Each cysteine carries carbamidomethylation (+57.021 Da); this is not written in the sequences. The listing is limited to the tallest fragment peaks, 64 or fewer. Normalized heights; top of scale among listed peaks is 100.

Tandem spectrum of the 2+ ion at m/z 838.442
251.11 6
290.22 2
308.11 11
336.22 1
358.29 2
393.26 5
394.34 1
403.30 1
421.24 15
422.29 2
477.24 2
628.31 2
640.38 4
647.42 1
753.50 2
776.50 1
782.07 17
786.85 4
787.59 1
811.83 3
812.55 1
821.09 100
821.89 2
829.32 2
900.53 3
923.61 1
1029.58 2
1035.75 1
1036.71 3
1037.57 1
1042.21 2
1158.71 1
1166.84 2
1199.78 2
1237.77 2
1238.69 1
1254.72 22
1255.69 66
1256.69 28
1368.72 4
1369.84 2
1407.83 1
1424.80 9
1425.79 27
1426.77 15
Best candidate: LHGLPEQ(deam)FLYGTATK
How sure: high
Lower-ranked matches: nothing close
Mods: deamidation on Q7
Molecular formula: C78H118N18O23
Calculated monoisotopic mass: 1674.8617 Da
Explained intensity: 58%
Cleavages seen: 9 of 14
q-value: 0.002
Precursor neutral mass: 1674.869 Da
Residues the ladder does not order: P5-E6, F8-L9, T12-K15
Fragment matches:
  251.11 b2
  290.22 b3-H2O
  308.11 b3
  393.26 a4
  421.24 b4
  422.29 b4 isotope
  477.24 y5
  628.31 y11^2+
  640.38 y6
  647.42 b6
  776.50 b7
  782.07 y14^2+
  829.32 precursor-H2O^2+
  900.53 y8
  1036.71 b9
  1037.57 b9 isotope
  1237.77 y11-H2O
  1255.69 y11
  1256.69 b11
  1368.72 y12
  1369.84 y12 isotope
  1425.79 y13
  1426.77 y13 isotope

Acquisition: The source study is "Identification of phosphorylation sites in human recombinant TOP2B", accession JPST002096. Sample from Homo sapiens. Digest: trypsin. Ions fragmented via CID. Expect fragment mass errors of up to 0.5 m/z.